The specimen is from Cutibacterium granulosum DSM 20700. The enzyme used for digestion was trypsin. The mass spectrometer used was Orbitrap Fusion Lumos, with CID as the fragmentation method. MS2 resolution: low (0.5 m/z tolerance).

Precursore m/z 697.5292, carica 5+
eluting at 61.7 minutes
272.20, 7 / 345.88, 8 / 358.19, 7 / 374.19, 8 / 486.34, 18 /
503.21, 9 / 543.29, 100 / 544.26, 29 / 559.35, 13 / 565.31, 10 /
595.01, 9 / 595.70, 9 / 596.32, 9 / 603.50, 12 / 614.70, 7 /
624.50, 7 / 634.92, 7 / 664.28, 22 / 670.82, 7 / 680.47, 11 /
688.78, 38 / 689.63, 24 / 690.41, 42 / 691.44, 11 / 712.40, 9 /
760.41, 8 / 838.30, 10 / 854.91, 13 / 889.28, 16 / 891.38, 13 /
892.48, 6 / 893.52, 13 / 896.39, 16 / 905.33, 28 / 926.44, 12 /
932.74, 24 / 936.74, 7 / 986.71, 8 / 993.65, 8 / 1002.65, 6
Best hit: SDHSEVGSSYIHFNFTPDGDKTTASLFGDVPR
Confidence in the match: probable
Molecular formula: C153H223N41O53
Monoisotopic mass: 3482.6015 Da
Precursor mass error: +2.3 ppm
Bonds covered: 7 of 31
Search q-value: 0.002
Residues whose order the peaks leave open: S1-G7, S8-F15, P17-L26, D29-V30, P31-R32
Identified fragments: 272.20 -> y2, 345.88 -> y6++, 486.34 -> y4, 543.29 -> y5, 544.26 -> y5 isotope, 559.35 -> y16+++, 690.41 -> y6, 691.44 -> y6 isotope, 712.40 -> b7, 838.30 -> y16++, 889.28 -> y17++, 905.33 -> b16++